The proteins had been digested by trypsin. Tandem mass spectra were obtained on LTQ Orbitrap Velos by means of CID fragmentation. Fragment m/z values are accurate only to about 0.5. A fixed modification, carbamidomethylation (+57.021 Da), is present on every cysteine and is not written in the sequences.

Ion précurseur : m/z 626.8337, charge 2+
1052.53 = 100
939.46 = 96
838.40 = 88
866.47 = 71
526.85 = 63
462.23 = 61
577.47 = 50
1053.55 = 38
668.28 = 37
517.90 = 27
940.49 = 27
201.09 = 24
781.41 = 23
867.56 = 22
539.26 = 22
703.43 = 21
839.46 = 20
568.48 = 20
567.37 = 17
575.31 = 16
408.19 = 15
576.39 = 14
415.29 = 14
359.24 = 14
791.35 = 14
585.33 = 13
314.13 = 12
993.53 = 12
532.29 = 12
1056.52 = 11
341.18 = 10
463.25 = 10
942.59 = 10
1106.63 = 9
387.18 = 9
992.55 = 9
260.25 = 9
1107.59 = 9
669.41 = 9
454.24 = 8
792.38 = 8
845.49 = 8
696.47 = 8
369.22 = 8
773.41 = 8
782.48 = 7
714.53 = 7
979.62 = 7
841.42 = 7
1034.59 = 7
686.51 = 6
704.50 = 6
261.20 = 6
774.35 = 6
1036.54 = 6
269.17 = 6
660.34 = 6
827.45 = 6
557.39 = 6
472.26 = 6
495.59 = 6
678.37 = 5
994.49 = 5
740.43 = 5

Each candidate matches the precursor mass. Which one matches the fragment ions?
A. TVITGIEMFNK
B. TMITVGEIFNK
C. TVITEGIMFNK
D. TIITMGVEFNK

A = TVITGIEMFNK. The b and y ion matches total 19 for A, 7 for B, 15 for C and 7 for D.

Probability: 0.99
Annotated peaks: y9 = 1052.53, y8 = 939.46, y7 = 838.40, y9++ = 526.85, y9 isotope = 1053.55, y5 = 668.28, y9-H2O++ = 517.90, y8 isotope = 940.49, b2 = 201.09, y6 = 781.41, y4 = 539.26, y7 isotope = 839.46, b6-H2O = 567.37, y3 = 408.19, b4 = 415.29, b6 = 585.33, b3 = 314.13, b10 = 1106.63, a4 = 387.18, b9 = 992.55, y5 isotope = 669.41, b5-H2O = 454.24, b8 = 845.49, b7-H2O = 696.47, y6 isotope = 782.48, b7 = 714.53, y9-H2O = 1034.59, b8-H2O = 827.45, a6 = 557.39, b5 = 472.26